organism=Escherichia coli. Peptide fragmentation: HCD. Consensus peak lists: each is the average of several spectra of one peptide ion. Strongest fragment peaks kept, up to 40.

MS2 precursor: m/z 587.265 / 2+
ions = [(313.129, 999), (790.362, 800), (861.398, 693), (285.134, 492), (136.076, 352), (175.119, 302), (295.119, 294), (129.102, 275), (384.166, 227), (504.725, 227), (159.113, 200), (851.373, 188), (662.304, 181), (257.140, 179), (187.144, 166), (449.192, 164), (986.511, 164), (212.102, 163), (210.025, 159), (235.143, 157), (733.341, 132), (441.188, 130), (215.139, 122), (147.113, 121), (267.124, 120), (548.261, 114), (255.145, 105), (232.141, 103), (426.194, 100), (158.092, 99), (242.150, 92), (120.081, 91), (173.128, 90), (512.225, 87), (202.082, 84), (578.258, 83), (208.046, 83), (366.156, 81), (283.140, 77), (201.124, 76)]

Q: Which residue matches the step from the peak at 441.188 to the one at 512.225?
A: Subtraction gives 71.037, which matches the residue mass of alanine (A) (71.037).

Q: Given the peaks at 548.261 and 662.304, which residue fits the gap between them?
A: The gap comes to 114.043. The residue that fits is asparagine (N), residue mass 114.043.

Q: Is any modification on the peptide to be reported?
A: Yes. Modification(s): formylation on the N-terminus and carbamidomethylation on C9.

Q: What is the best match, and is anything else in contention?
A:
1) (+27.99)-FHAGANVGC(+57.02)GR | very strong, 99%

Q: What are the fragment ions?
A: 120.081 -> immonium F, 158.092 -> y1-NH3, 175.119 -> y1, 232.141 -> y2, 285.134 -> a2, 295.119 -> b2-H2O, 313.129 -> b2, 366.156 -> b3-H2O, 384.166 -> b3, 441.188 -> b4, 449.192 -> y4, 512.225 -> b5, 548.261 -> y5, 578.258 -> precursor-H2O(2+), 662.304 -> y6, 733.341 -> y7, 790.362 -> y8, 861.398 -> y9

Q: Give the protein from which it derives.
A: Large ribosomal subunit protein bL27 (rpmA, P0A7L8), residues 45 to 55.

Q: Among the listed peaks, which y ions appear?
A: y1, y2, y4, y5, y6, y7, y8 and y9.

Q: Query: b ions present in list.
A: b2, b3, b4 and b5.

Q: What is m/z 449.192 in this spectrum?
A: m/z 449.192 corresponds to y4, i.e. the last 4 residues (GCGR), charge 1+.